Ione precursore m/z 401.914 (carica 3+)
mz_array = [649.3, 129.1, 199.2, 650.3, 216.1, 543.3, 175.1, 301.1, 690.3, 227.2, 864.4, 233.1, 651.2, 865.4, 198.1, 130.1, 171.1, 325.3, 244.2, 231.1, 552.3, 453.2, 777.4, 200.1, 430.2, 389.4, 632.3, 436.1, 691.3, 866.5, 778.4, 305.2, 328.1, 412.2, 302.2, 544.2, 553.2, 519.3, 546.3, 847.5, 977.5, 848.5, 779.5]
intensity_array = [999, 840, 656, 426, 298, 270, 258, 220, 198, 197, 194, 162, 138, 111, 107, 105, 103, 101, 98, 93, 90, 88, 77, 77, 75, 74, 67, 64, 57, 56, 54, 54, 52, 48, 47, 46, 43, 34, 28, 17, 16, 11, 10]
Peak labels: 175.1 [y1]; 199.2 [a2]; 227.2 [b2]; 305.2 [y2-NH3]; 325.3 [y5^2+]; 389.4 [y6^2+]; 436.1 [y3-NH3]; 453.2 [y3]; 552.3 [y4]; 553.2 [y4 iso1]; 632.3 [y5-NH3]; 649.3 [y5]; 650.3 [y5 iso1]; 777.4 [y6]; 864.4 [y7]; 865.4 [y7 iso1]; 977.5 [y8]
Call: ILLSKPVMFR (99%)
Neutral mass: 1202.720 Da
Order taken from the database: M8-F9

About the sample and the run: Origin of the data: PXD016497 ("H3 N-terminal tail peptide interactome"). The sample under study is from Xenopus laevis. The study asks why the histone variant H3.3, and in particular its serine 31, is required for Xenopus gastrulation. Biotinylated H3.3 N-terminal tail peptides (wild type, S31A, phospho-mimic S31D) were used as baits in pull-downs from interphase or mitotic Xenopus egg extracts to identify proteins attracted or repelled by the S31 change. The sample: material: egg extract; extract: biotinylated H3.3 N-terminal tail peptide pull-down, streptavidin beads. enzyme=trypsin. Run on Orbitrap Fusion, fragmented with HCD. Low-resolution MS/MS; allow 0.5 m/z on fragment masses.